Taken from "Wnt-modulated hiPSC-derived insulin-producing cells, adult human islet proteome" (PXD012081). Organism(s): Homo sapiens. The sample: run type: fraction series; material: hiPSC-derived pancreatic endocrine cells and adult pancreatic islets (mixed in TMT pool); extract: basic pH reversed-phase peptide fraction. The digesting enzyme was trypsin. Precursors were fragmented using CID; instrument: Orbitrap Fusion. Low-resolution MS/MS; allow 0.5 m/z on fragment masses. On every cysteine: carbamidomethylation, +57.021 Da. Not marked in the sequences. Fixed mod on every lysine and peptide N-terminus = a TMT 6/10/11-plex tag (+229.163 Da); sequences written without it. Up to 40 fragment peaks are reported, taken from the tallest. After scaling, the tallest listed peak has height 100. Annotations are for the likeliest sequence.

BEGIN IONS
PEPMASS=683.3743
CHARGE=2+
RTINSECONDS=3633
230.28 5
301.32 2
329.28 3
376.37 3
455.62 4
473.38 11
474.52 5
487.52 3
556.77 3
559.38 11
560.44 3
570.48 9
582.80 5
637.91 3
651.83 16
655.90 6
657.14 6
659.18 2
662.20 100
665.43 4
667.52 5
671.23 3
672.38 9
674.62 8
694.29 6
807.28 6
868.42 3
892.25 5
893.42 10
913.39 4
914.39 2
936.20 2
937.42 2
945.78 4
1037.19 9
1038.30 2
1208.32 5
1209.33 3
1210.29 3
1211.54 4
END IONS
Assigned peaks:
694.29	y5
807.28	y6 +I
1037.19	y8 +TE
329.28	b1 +V
559.38	b3 +TE
672.38	b4 +I
868.42	b6 +PV
301.32	a1
674.62	precursor-H2O++
560.44	b3 iso1
1038.30	y8 iso1
Interpretation: VTEIPVCYR - secure, 99%
Modified residues: only the fixed ones; Chemical formula: C58[13C]4H101N14[15N]O17S; Calculated monoisotopic mass: 1364.7325 Da; Backbone bonds with an ion: 4 of 8; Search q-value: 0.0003; Residues the ladder does not order: T2-E3, P5-V6, C7-R9